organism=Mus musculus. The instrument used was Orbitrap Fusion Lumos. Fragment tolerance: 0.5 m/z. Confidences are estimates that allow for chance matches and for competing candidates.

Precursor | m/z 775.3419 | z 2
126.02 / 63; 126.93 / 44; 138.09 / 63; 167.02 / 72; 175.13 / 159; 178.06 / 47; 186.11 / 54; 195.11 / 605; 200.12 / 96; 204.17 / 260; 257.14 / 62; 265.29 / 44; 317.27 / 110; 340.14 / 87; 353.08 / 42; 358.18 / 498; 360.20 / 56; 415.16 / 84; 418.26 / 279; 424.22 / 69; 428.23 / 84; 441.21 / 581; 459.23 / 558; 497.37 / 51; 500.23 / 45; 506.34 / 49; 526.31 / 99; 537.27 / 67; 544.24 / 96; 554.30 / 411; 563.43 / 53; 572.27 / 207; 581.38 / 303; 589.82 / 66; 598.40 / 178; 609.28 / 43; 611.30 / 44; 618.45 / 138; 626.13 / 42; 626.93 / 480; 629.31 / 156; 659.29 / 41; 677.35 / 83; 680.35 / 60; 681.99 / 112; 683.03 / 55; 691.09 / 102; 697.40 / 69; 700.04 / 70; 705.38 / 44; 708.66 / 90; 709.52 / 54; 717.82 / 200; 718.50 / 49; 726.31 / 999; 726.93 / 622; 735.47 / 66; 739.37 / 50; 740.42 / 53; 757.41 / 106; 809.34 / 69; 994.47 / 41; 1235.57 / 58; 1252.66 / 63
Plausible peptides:
1) AQGPSGQEAES[Phospho]PRR, 99%
Formula: C58H97N22O26P
Share of listed intensity explained: 33%
From protein: Protein bassoon (Bsn, O88737)
Residues: 111-124
Species: Mus musculus
Precursor neutral mass: 1548.669 Da
Fragment assignments: 175.13 is y1+; 428.23 is y3+; 200.12 is b2+; 257.14 is b3+; 441.21 is b5+; 497.37 is y4-H3PO4+; 697.40 is y6-H3PO4+; 506.34 is y9-H3PO4++; 1252.66 is y12-H3PO4+; 626.93 is y12-H3PO4++; 691.09 is y13-H3PO4++; 424.22 is b5-NH3+; 609.28 is b7-NH3+; 809.34 is b9-NH3+; 598.40 is y11-H3PO4++ or a7+; 726.31 is p-H3PO4++